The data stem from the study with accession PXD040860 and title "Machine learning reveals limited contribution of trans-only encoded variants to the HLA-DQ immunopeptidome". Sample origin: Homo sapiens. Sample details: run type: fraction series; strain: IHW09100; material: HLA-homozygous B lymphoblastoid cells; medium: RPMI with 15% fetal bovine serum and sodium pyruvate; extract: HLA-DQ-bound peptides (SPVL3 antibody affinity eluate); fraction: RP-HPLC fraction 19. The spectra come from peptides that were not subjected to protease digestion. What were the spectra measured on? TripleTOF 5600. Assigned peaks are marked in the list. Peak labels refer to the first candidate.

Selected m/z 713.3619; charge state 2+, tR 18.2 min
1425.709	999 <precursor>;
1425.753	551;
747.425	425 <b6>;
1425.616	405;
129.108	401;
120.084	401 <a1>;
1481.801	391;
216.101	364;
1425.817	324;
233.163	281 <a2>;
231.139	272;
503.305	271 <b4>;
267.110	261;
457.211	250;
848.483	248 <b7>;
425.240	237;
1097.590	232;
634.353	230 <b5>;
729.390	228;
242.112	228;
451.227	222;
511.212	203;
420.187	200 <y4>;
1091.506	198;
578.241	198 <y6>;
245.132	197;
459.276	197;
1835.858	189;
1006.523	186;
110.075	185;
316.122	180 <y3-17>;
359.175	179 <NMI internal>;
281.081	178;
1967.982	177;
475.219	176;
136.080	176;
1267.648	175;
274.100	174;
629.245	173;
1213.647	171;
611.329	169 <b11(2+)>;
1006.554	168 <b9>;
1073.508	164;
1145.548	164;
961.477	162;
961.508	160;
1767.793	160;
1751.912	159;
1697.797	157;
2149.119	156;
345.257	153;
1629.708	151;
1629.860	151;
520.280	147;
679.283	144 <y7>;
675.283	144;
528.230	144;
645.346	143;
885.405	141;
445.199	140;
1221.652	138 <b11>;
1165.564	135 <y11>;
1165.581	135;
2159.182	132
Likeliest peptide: FIKNMITGTSQAD (99%)
Modified residues: none | Chemical formula: C61H100N16O21S | Mass error: +8.6 ppm | Observed mass: 1424.709 Da